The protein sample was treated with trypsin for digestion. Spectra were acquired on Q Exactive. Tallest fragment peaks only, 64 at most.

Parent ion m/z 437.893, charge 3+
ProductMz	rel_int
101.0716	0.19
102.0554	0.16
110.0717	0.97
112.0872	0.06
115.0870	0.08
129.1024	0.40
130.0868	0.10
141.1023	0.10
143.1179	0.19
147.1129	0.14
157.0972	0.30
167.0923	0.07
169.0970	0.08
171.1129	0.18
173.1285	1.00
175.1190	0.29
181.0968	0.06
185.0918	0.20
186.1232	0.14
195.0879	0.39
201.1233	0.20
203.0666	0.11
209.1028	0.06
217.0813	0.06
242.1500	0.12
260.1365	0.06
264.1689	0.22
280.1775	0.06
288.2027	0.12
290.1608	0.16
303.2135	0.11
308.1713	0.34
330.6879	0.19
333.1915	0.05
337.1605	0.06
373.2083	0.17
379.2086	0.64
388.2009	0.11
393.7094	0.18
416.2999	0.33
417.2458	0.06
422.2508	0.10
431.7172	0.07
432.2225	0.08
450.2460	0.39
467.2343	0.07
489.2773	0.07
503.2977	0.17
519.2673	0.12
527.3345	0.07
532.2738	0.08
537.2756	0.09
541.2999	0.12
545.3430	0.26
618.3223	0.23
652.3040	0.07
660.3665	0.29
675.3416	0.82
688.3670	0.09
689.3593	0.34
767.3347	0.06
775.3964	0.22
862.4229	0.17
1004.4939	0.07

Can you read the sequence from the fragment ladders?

The precursor ion at m/z 437.893 carries charge 3+, so its neutral mass is 1310.657 Da.

y ladder as read from the C-terminus, with water plus a proton (19.018) as the base:
y1 147.1129: +128.0951 = K
y2 303.2135: +156.1006 = R
y3 416.2999: +113.0864 = L/I
y4 545.3430: +129.0431 = E
y5 660.3665: +115.0235 = D
y6 775.3964: +115.0299 = D
y7 862.4229: +87.0265 = S
y9 1004.4939: +142.0710 = perhaps A + A
Last y ion to whole peptide (MH+): 307.17 = a stretch that the mass alone does not identify

The b ladder begins at 1.007 (a proton) and is read from the N-terminus:
b2 195.0879: +194.0806 = a gap, perhaps G + H
b3 308.1713: +113.0834 = L/I
b4 379.2086: +71.0373 = A
b5 450.2460: +71.0374 = A
b6 537.2756: +87.0296 = S
b7 652.3040: +115.0284 = D
b8 767.3347: +115.0307 = D

Sequence with mass gaps: <gap 194.0806>LAASDDELRK. Any L could be I.

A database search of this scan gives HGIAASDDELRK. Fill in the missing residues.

194.0806 = HG (calculated 194.080)
Total: 1310.658 Da calculated, 1310.657 Da from the precursor.

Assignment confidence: 99%
Marked peaks: 102.0554 [imm(E)] | 110.0717 [imm(H)] | 112.0872 [imm(R-NH3)] | 129.1024 [y1-H2O] | 130.0868 [y1-NH3] | 143.1179 [GI-CO internal] | 147.1129 [y1] | 167.0923 [a2] | 171.1129 [GI internal] | 195.0879 [b2] | 203.0666 [SD internal] | 242.1500 [GIA internal] | 260.1365 [b6-H2O++] | 264.1689 [y4-H2O++] | 280.1775 [a3] | 290.1608 [b3-H2O] | 303.2135 [y2] | 308.1713 [b3] | 330.6879 [y5++] | 379.2086 [b4] | 388.2009 [y6++] | 416.2999 [y3] | 422.2508 [a5] | 431.7172 [y7++] | 432.2225 [precursor-NH3+++] | 450.2460 [b5] | 467.2343 [y8++] | 519.2673 [b6-H2O] | 527.3345 [y4-H2O] | 537.2756 [b6] | 545.3430 [y4] | 652.3040 [b7] | 660.3665 [y5] | 767.3347 [b8] | 775.3964 [y6] | 862.4229 [y7] | 1004.4939 [y9]